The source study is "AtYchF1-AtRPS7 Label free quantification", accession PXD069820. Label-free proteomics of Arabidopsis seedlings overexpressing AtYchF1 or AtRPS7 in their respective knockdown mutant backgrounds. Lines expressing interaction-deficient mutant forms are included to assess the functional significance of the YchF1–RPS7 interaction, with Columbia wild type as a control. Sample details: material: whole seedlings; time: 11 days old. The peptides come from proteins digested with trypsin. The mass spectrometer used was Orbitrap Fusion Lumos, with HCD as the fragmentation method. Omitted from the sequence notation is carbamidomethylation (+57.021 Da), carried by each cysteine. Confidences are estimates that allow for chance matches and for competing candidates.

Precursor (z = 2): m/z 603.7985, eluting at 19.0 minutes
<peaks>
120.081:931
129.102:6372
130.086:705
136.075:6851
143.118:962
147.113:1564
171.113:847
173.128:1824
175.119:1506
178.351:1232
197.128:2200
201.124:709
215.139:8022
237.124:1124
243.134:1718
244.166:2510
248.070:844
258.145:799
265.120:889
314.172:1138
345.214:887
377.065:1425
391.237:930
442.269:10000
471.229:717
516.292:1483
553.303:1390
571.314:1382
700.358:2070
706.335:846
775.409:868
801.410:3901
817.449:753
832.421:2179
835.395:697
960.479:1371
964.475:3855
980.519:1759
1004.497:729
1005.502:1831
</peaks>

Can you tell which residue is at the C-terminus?
Lysine, K.

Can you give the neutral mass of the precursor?
Taking the proton mass 1.00728 off the m/z and then multiplying by 2 gives 1205.582 Da.

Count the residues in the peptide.
It contains 10 residues.

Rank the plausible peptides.
EIYTEEPPTK (0.99)

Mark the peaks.
147.113 -> y1 +K; 345.214 -> y3 +PT; 442.269 -> y4 +P; 571.314 -> y5 +E; 700.358 -> y6 +E; 801.410 -> y7 +T; 964.475 -> y8 +Y; 243.134 -> b2 +EI; 129.102 -> y1-H2O; 130.086 -> y1-NH3; 553.303 -> y5-H2O; 215.139 -> a2; 237.124 -> int(YT-CO); 265.120 -> int(YT); 136.075 -> Imm-Y